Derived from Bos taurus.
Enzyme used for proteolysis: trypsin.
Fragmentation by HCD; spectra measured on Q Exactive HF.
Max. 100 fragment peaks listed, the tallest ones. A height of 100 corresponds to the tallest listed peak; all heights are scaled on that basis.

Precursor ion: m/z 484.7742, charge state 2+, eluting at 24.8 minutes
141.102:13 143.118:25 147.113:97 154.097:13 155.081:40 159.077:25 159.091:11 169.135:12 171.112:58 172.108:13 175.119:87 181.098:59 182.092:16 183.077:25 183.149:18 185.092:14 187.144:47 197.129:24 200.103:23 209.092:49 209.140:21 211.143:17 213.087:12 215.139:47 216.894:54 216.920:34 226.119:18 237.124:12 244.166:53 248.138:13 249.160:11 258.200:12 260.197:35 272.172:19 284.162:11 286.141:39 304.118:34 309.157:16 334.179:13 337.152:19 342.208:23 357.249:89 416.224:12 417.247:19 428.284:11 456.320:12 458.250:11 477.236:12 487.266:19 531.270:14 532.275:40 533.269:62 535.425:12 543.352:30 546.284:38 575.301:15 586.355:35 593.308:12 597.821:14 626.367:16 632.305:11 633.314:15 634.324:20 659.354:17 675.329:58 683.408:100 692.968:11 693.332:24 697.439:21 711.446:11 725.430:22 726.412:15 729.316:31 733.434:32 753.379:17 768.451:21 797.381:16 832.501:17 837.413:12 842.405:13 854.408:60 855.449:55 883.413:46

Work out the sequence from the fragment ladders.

The precursor ion at m/z 484.7742 carries charge 2+, so its neutral mass is 967.534 Da.

The y series is read from the C-terminus and starts from water plus a proton (19.018):
y1 147.113: +128.095 = K
y2 260.197: +113.084 = L/I
y4 428.284: +168.087 = a gap that could be A + P
y6 586.355: +158.071 = a gap that could be A + S, or G + T
y7 683.408: +97.053 = P
y9 855.449: +172.041 = a gap that could be D + G
Last y ion to MH+: 113.09 = L/I

b-ion series, N-terminus onward, starting at 1.007 (a proton):
b2 171.112: +170.105 = a gap that could be A + V, or G + L/I
b3 286.141: +115.029 = D

Joining the ladders at b 171.112 and y 855.449: 57.01 = G

These singly charged ions give only part of the sequence: LGDP[gap 158.071][gap 168.087]LK. L = Leu or Ile.

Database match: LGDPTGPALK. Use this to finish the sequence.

- TG: calculated 158.069, observed 158.071
- PA: calculated 168.090, observed 168.087
The whole peptide comes to 967.534 Da, against 967.534 measured.

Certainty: 99%
Peaks accounted for: a2 = 143.12 | y1 = 147.11 | b2 = 171.11 | int(GPA) = 226.12 | y2 = 260.20 | b3 = 286.14 | y7++ = 342.21 | y4 = 428.28 | y6 = 586.36 | y7 = 683.41 | y9 = 855.45